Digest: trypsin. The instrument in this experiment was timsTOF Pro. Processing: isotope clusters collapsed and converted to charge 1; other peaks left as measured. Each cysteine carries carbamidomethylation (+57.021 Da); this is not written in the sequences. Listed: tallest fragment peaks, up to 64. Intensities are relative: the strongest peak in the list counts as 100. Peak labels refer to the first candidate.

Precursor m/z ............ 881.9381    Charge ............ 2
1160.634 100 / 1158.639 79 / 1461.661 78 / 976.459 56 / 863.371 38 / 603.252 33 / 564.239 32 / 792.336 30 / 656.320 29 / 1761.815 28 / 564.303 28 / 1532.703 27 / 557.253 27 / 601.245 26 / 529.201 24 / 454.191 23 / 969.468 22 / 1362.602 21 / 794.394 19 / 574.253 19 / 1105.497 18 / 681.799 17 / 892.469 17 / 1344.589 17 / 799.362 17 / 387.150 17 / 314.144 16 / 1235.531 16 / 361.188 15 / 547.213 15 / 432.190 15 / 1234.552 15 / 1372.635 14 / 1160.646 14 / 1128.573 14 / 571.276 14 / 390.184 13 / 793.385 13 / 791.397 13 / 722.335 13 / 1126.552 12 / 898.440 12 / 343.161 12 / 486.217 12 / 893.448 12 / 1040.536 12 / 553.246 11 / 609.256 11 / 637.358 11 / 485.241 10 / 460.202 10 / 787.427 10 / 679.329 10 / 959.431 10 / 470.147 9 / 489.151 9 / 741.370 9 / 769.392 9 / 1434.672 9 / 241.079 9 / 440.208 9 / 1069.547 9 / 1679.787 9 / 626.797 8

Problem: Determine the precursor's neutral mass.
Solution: 1761.862 Da, which is the difference m/z − 1.00728 multiplied by 2.

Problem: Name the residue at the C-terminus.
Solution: L/I (leucine or isoleucine).

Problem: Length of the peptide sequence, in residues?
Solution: It contains 16 residues.

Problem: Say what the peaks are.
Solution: 787.427 [y7], 314.144 [b3], 564.239 [b5], 792.336 [b7], 863.371 [b8], 976.459 [b9], 1105.497 [b10], 1234.552 [b11], 1362.602 [b12], 1461.661 [b13], 1532.703 [b14], 547.213 [b5-17], 959.431 [b9-17], 1344.589 [b12-18], 387.150 [internal-EEQ], 486.217 [internal-EEQV]

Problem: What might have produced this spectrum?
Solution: QGQYSPMAIEEQVAVI (confidence 0.99)

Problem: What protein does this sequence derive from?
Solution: ATP synthase F(1) complex subunit alpha, mitochondrial (Atp5f1a, Q03265), residues 473 to 488.

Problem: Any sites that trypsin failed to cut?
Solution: No site was missed.

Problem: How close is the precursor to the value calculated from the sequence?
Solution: Calc. m/z 881.9376, error +0.5 ppm.

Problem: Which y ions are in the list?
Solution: y7.